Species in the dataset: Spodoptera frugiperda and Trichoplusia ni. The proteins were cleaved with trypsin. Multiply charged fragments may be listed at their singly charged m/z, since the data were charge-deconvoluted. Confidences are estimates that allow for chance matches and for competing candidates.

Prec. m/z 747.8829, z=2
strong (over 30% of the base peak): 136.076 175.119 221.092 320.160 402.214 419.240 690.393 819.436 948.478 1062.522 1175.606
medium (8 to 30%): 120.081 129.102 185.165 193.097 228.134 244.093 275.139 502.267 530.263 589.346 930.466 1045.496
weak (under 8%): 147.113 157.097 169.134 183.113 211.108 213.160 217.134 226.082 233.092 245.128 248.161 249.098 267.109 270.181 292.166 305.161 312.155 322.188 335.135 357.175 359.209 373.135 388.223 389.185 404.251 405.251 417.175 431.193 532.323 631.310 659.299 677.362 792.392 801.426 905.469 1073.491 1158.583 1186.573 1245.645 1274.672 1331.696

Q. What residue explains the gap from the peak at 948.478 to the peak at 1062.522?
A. Subtraction gives 114.044, which matches the residue mass of asparagine (N) (114.043).

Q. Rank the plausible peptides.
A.
1. YGVLNEETGIPFR - 99%

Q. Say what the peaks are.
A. 175.119 -> y1, 322.188 -> y2, 419.240 -> y3, 532.323 -> y4, 589.346 -> y5, 690.393 -> y6, 819.436 -> y7, 948.478 -> y8, 1062.522 -> y9, 1175.606 -> y10, 1274.672 -> y11, 1331.696 -> y12, 221.092 -> b2, 320.160 -> b3, 305.161 -> y2-NH3, 402.214 -> y3-NH3, 801.426 -> y7-H2O, 930.466 -> y8-H2O, 1045.496 -> y9-NH3, 1158.583 -> y10-NH3, 530.263 -> b5-NH3, 659.299 -> b6-NH3, 193.097 -> a2, 292.166 -> a3, 129.102 -> internal GV-CO, 157.097 -> internal GV, 185.165 -> internal VL-CO, 213.160 -> internal VL, 217.134 -> internal PF-CO, 226.082 -> internal NE-H2O, 228.134 -> internal LN, 244.093 -> internal NE, 245.128 -> internal PF, 270.181 -> internal GVL, 357.175 -> internal LNE, 373.135 -> internal NEE, 120.081 -> imm F, 136.076 -> imm Y

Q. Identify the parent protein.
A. thioredoxin-dependent peroxiredoxin (SFRICE_011143, A0A2H1VCM4, Spodoptera frugiperda), residues 270 to 282; it is shared, with other genes numbering 1.

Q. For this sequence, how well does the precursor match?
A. The computed m/z is 747.8830; the error is therefore -0.1 ppm.

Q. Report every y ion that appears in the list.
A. y1, y2, y3, y4, y5, y6, y7, y8, y9, y10, y11 and y12.

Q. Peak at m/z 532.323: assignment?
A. The ion observed at m/z 532.323 is y4. It represents the last 4 residues (IPFR), charge 1+.